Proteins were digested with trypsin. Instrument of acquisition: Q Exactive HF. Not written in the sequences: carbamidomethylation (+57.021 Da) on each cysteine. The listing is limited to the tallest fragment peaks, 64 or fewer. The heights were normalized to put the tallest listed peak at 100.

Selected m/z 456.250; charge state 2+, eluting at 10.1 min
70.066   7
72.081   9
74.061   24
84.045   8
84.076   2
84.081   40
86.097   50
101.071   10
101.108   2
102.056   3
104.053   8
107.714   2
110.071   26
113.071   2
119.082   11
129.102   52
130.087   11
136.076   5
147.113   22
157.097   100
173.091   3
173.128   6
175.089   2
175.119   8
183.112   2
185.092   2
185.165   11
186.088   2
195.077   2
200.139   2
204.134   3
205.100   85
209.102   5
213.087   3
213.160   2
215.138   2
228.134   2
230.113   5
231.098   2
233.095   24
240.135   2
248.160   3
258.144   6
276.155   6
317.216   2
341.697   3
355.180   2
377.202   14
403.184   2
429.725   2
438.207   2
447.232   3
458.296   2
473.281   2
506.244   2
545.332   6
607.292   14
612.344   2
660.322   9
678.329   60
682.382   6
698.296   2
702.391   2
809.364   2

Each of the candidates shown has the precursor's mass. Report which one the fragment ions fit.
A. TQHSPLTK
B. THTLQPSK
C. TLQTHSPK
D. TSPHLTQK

The answer is TQHSPLTK, option A. Ion types: b and y; matched: 7 for A, 1 for B, 2 for C and 1 for D.

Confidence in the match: 98%
Peak identities: 70.066 [P immonium], 74.061 [a1], 84.045 [Q-NH3 immonium], 84.081 [K-NH3 immonium], 86.097 [L/I immonium], 101.071 [Q immonium], 101.108 [K immonium], 110.071 [H immonium], 129.102 [y1-H2O], 130.087 [y1-NH3], 147.113 [y1], 213.087 [b2-NH3], 230.113 [b2], 248.160 [y2], 341.697 [y6++], 458.296 [y4], 545.332 [y5], 682.382 [y6]
Probable co-eluting peptide: TMATETEK (2+, m/z 455.71): 233.095 [b2], 276.155 [y2], 377.202 [y3], 506.244 [y4], 607.292 [y5], 678.329 [y6], 809.364 [y7]